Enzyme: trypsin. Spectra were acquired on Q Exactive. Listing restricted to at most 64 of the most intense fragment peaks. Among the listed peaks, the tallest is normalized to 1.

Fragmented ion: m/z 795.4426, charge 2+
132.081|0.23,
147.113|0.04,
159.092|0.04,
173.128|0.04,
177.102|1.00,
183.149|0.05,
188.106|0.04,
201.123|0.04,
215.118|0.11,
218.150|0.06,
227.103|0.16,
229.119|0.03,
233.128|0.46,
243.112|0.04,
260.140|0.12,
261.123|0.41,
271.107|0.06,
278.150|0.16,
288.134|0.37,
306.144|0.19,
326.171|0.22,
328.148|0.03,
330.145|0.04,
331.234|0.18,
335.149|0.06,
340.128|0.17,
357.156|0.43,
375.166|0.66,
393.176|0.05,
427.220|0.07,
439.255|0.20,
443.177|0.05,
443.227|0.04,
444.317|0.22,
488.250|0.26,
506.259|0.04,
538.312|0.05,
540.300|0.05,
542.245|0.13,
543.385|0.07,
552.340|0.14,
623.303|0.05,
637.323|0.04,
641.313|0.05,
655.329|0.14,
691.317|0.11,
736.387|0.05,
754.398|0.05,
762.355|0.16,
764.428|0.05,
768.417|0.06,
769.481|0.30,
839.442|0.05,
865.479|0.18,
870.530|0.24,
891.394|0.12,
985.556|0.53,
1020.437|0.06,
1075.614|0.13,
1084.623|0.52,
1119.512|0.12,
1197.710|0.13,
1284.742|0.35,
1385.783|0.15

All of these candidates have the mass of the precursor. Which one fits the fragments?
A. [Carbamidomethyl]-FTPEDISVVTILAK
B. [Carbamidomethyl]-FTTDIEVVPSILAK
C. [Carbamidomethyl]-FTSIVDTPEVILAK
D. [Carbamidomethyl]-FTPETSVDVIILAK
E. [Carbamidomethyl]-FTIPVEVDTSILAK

Candidate C: [Carbamidomethyl]-FTSIVDTPEVILAK.

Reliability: 0.85
Marked peaks: y(1) = 147.113, a(1) = 177.102, y(2)-NH3 = 201.123, y(2) = 218.150, int(PE) = 227.103, int(EV) = 229.119, a(2) = 278.150, b(2)-H2O = 288.134, b(2) = 306.144, int(PEV) = 326.171, int(TPE) = 328.148, y(3) = 331.234, b(3)-H2O = 375.166, b(3) = 393.176, int(TPEV) = 427.220, int(PEVI) = 439.255, int(DTPE) = 443.177, y(4) = 444.317, b(4)-H2O = 488.250, b(4) = 506.259, y(5) = 543.385, int(PEVIL) = 552.340, y(7) = 769.481, y(8) = 870.530, y(9) = 985.556, y(10) = 1084.623, y(11) = 1197.710, y(12) = 1284.742, y(13) = 1385.783